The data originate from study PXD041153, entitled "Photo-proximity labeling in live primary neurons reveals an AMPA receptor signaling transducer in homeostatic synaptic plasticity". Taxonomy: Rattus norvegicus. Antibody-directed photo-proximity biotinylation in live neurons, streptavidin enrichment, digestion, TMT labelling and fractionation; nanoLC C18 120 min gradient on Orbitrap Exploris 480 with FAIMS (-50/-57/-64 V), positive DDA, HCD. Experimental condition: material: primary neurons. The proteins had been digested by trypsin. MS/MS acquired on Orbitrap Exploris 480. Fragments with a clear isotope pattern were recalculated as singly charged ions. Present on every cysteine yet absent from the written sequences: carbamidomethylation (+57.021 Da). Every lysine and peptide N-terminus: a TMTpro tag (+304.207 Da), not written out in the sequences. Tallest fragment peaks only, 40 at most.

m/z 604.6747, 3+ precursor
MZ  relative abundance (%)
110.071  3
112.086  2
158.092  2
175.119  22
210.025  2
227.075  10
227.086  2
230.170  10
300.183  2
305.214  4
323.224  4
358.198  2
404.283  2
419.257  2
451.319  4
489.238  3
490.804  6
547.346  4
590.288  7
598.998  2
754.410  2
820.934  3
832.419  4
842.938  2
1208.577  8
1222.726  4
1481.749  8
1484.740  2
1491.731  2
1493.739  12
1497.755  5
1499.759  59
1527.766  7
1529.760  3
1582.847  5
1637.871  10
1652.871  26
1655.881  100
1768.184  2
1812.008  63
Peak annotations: 175.119: y1, 489.238: y4, 590.288: y5, 832.419: y7, 419.257: b1, 490.804: b3²⁺, 547.346: b4²⁺, 1222.726: b5, 158.092: y1-NH3, 598.998: parent-NH3³⁺, 1812.008: parent, 112.086: Imm-R-NH3, 305.214: tag ion
Shortlist:
#1 NKELETAQDR - secure
PTMs: only the fixed ones
Formula: C64[13C]14H132N18[15N]4O26
Calculated mass: 1811.0034 Da
Precursor mass error: -0.6 ppm
Matched intensity: 30%
Bonds covered: 6 of 9
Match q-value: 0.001
Organism: Rattus norvegicus
Observed mass: 1811.002 Da